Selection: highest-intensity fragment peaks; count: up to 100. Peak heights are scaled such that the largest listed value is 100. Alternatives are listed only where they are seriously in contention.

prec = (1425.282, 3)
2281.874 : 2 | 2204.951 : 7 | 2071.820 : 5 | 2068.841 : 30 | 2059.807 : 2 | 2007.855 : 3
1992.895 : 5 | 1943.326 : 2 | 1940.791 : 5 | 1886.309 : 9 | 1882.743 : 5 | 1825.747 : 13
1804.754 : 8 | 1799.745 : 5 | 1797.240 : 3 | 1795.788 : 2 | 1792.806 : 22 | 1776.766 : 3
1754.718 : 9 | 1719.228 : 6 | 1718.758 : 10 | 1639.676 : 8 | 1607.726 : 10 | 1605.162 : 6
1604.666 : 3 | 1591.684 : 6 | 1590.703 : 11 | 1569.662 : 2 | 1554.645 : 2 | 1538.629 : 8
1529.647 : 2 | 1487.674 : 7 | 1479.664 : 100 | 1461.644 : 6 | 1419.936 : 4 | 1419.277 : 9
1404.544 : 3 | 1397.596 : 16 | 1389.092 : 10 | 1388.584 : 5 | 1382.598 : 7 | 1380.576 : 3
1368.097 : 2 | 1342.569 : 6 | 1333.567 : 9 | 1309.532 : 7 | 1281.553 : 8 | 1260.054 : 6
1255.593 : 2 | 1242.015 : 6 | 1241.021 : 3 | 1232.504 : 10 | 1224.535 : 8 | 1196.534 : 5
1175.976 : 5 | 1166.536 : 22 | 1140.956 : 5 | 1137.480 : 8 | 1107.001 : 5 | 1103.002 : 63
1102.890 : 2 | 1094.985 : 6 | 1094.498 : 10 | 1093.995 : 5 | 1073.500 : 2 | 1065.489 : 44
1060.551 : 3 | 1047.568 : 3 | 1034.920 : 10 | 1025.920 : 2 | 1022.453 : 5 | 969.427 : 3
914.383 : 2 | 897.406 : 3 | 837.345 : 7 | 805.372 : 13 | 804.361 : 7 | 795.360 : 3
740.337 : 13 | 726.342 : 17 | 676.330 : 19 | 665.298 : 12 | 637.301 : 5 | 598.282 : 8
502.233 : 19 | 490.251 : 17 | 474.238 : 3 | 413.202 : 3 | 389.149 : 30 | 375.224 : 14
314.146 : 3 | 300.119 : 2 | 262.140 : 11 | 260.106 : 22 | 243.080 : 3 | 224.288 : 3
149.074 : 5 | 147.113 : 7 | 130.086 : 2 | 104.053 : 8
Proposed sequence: MQELYGDGKDGDTQTDAGGEPDSLGQQPTDTPYEWDLDK via the M+1 peak (prob. 90%)
Mods: none; Molecular formula: C180H266N46O73S; Intensity explained: 85%; Cleavages seen: 28 of 38; Protein: 17S U2 SnRNP complex component HTATSF1 (HTATSF1, O43719); Location: 18-56; Residues the ladder does not order: M1-Q2, G6-D7, G8-K9, G11-D12, T13-Q14, G19-E20, P21-D22, S23-L24, G25-Q26, P32-Y33
Identified fragments: 104.053 (M immonium), 130.086 (y1-NH3), 147.113 (y1), 243.080 (b2-NH3), 260.106 (b2), 262.140 (y2), 300.119 (int PDS), 314.146 (int GQQ), 375.224 (y3), 389.149 (b3), 413.202 (int PDSL), 474.238 (a4), 490.251 (y4), 502.233 (b4), 598.282 (int PDSLGQ), 637.301 (a5), 665.298 (b5), 676.330 (y5), 740.337 (y12++), 795.360 (y13-H2O++), 804.361 (y13++), 805.372 (y6), 837.345 (b7), 1022.453 (b9), 1025.920 (b20-H2O++), 1034.920 (b20++), 1065.489 (y8), 1093.995 (y19-H2O++), 1094.498 (y19-NH3++), 1103.002 (y19++), 1137.480 (b10), 1140.956 (b22++), 1166.536 (y9), 1175.976 (b23-NH3++), 1224.535 (y22++), 1232.504 (b24-NH3++), 1241.021 (b24++), 1260.054 (y23++), 1281.553 (y10), 1309.532 (b12), 1333.567 (b26++), 1368.097 (y25++), 1382.598 (y11), 1388.584 (b27-H2O++), 1389.092 (b27-NH3++), 1397.596 (b27++), 1419.277 (parent-NH3+++), 1461.644 (y12-H2O), 1479.664 (y12), 1538.629 (b14), 1590.703 (y13-NH3), 1604.666 (b31++), 1605.162 (b31++ isotope), 1607.726 (y13), 1639.676 (b15), 1718.758 (y32++), 1754.718 (b16), 1792.806 (y15), 1795.788 (y34-H2O++), 1804.754 (y34++), 1825.747 (b17), 1882.743 (b18), 1886.309 (y35++), 1940.791 (b36-H2O++), 1992.895 (y17), 2068.841 (b20)

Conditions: Origin (species): Homo sapiens. Recorded for this sample: material: cells; strain: 143B.TK- and its rho0 derivative (mixed); method: SILAC labelling, Q Exactive; silac mix: rho0 cells versus parental 143B.TK- cells. Peptides were produced with trypsin as the protease. Fragmentation type: HCD.